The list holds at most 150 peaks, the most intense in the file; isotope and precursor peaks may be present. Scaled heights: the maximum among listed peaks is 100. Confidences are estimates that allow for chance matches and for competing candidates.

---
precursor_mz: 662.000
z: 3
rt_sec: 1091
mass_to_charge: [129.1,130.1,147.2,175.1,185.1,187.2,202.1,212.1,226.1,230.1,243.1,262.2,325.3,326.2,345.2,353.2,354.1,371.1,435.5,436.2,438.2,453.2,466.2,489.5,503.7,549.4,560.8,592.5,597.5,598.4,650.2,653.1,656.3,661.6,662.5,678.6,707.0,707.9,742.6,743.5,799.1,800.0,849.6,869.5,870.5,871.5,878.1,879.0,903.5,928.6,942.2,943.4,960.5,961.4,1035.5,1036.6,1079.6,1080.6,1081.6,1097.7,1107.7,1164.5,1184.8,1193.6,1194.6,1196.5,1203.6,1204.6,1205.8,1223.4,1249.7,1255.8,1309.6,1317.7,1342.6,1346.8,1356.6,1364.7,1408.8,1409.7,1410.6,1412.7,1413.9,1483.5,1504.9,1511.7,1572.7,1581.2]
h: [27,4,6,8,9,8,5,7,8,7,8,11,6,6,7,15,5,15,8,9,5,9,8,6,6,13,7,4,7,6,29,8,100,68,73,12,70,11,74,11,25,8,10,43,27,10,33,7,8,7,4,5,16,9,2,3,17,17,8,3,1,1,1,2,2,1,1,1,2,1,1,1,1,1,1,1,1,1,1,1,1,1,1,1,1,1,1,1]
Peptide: QTGTLAGGGGSHGGSAELSALR (prob. 0.99)
PTMs: none | Chemical formula: C80H134N28O31 | Theoretical neutral mass: 1982.9770 Da | Intensity explained: 48% | Bonds covered: 12 of 21 | Protein match: Angiomotin-like protein 2 (Amotl2, Q8K371) | Residues: 523-544 | Organism: Mus musculus | Precursor neutral mass: 1982.978 Da
Annotation:
175.1 → y1 +R
903.5 → y9
960.5 → y10 +G
1097.7 → y11 +H
549.4 → y11 2+
650.2 → y14 2+ +GGS
678.6 → y15 2+ +G
1412.7 → y16 +G
707.0 → y16 2+
742.6 → y17 2+ +A
799.1 → y18 2+ +L
849.6 → y19 2+ +T
878.1 → y20 2+ +G
928.6 → y21 2+ +T
230.1 → b2 +QT
943.4 → y10-NH3
1079.6 → y11-H2O
212.1 → b2-H2O
371.1 → b4-NH3
503.7 → b12-H2O 2+
202.1 → a2
656.3 → prec-H2O 3+
961.4 → y10 iso1

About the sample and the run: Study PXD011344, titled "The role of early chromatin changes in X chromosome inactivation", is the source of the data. The biological material was derived from Mus musculus. Experimental condition: strain: TX1072 female embryonic stem cell line or derived clone; material: embryonic stem cell nuclear extract; extract: anti-FLAG immunoprecipitation, on-bead digest. Digestion of the proteins employed trypsin. MS2 spectra: HCD, acquired on Orbitrap Fusion. The fragment scans are low resolution (about ±0.5 m/z).